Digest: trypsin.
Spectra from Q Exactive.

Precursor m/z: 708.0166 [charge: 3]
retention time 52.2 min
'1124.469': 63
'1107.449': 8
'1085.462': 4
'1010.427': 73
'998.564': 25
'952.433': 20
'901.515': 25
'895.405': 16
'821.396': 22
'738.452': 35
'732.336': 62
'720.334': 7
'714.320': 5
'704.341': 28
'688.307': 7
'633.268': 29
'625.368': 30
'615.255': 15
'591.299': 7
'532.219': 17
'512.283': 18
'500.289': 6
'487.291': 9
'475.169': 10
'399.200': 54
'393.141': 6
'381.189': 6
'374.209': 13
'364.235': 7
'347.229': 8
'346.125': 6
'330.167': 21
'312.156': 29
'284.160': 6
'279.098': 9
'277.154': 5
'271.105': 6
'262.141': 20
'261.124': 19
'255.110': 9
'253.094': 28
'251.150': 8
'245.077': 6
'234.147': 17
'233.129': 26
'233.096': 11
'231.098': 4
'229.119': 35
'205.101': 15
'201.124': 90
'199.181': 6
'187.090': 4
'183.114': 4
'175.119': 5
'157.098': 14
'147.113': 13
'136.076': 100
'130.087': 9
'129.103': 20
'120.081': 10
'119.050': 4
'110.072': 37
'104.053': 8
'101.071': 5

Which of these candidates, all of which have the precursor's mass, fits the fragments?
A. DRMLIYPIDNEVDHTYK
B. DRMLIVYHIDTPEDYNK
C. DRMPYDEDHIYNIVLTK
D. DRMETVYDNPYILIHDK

Option D. Matched b and y ion counts: 1 for A, 1 for B, 1 for C and 14 for D.

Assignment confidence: confident
Labelled peaks: 104.05 -> imm. M | 110.07 -> imm. H | 129.10 -> y1-18 | 130.09 -> y1-17 | 136.08 -> imm. Y | 147.11 -> y1 | 183.11 -> int(TV-18) | 201.12 -> int(TV) | 231.10 -> int(ET) | 233.13 -> int(PY-28) | 251.15 -> int(IH) | 253.09 -> int(HD) | 255.11 -> b2-17 | 261.12 -> int(PY) | 262.14 -> y2 | 277.15 -> int(YI) | 279.10 -> int(YD) | 364.24 -> int(LIH) | 374.21 -> int(PYI) | 381.19 -> y3-18 | 393.14 -> int(YDN) | 399.20 -> y3 | 487.29 -> int(PYIL) | 512.28 -> y4 | 532.22 -> b4 | 615.26 -> b5-18 | 625.37 -> y5 | 633.27 -> b5 | 704.34 -> a6 | 714.32 -> b6-18 | 732.34 -> b6 | 738.45 -> y6 | 895.41 -> b7 | 901.52 -> y7 | 998.56 -> y8 | 1010.43 -> b8 | 1107.45 -> b9-17 | 1124.47 -> b9
Looks chimeric with: DLTMMTEDEISK, 2+, precursor 706.82. Ions: 229.12 -> b2 | 234.15 -> y2 | 330.17 -> b3 | 347.23 -> y3 | 591.30 -> y5 | 821.40 -> y7 | 952.43 -> y8